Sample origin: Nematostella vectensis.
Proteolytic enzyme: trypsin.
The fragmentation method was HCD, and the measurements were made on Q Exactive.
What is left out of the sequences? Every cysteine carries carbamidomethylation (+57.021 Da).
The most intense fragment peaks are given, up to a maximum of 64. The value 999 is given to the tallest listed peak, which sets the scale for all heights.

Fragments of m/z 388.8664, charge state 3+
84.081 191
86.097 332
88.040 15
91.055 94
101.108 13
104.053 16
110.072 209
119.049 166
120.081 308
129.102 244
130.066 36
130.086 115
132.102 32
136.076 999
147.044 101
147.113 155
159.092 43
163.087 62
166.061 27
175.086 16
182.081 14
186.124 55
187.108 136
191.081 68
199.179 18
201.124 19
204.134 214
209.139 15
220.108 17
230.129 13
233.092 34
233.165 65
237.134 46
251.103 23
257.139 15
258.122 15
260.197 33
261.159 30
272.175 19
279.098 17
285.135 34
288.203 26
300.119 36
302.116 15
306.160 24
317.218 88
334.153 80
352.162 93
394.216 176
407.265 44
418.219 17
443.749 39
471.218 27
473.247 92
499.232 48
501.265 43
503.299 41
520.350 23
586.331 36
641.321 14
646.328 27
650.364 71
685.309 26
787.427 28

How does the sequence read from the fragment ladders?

The precursor sits at m/z 388.8664 with charge 3+, so the neutral mass is 1163.577 Da.

The y series goes from the C-terminus, and its starting value is water plus a proton (19.018):
y1 147.113: +128.095 = K
y2 204.134: +57.021 = G
y3 317.218: +113.084 = L/I
y4 503.299: +186.081 = W
y5 650.364: +147.065 = F
y6 787.427: +137.063 = H
From the last y ion to the whole peptide (MH+): 377.16 = a gap, left open

Together the steps give [377.16]HFWLGK, with each open stretch written as its mass. Any L could be I.

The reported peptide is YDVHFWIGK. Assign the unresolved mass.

- YDV: calculated 377.159, observed 377.16
Peptide mass: 1163.576 Da (calculated).

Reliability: high
Assigned peaks:
84.08: imm(K-NH3)
86.10: imm(L/I)
88.04: imm(D)
101.11: imm(K)
110.07: imm(H)
120.08: imm(F)
129.10: y1-H2O
130.09: y1-NH3
136.08: imm(Y)
147.11: y1
159.09: imm(W)
186.12: y2-H2O
187.11: y2-NH3
204.13: y2
209.14: int(VH-CO)
237.13: int(VH)
251.10: a2
257.14: int(HF-CO)
279.10: b2
285.14: int(HF)
306.16: int(FW-CO)
317.22: y3
334.15: int(FW)
352.16: int(DVH)
394.22: y6 2+
443.75: y7 2+
499.23: int(DVHF)
501.27: y8 2+
503.30: y4
650.36: y5
787.43: y6